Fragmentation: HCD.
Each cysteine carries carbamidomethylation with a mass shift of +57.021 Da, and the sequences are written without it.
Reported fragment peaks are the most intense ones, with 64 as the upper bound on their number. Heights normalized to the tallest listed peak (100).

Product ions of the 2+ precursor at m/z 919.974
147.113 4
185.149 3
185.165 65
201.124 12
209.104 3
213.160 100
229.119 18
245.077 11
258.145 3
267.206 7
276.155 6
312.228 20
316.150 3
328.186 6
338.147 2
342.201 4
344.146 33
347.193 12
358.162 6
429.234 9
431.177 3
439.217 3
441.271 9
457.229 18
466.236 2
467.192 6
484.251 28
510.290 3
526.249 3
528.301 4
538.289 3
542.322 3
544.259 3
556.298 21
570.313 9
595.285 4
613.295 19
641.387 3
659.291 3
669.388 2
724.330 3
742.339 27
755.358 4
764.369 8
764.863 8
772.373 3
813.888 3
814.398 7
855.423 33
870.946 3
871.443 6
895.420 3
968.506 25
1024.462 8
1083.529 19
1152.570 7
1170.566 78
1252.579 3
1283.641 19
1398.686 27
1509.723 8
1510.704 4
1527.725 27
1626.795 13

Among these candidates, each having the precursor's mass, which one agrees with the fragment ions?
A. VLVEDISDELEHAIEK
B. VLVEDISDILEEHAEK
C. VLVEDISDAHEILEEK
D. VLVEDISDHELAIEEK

Best fit: B
b and y ions with a match: 17 for A, 21 for B, 17 for C and 17 for D.

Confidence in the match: 99%
Fragment ions:
mz,ion
147.113,y1
276.155,y2
347.193,y3
484.251,y4
613.295,y5
742.339,y6
855.423,y7
968.506,y8
1083.529,y9
1170.566,y10
1283.641,y11
1398.686,y12
1527.725,y13
764.369,y13^2
1626.795,y14
213.160,b2
312.228,b3
441.271,b4
556.298,b5
669.388,b6
871.443,b8
258.145,y2-H2O
466.236,y4-H2O
595.285,y5-H2O
724.330,y6-H2O
1510.704,y13-NH3
755.358,y13-H2O^2
538.289,b5-H2O
185.165,a2
528.301,a5
641.387,a6
201.124,internal IS
209.104,internal HA
229.119,internal VE
245.077,internal ED
316.150,internal DIS
338.147,internal EHA
342.201,internal LVE
344.146,internal VED
358.162,internal EDI
429.234,internal ISDI
431.177,internal DISD
457.229,internal LVED
467.192,internal EEHA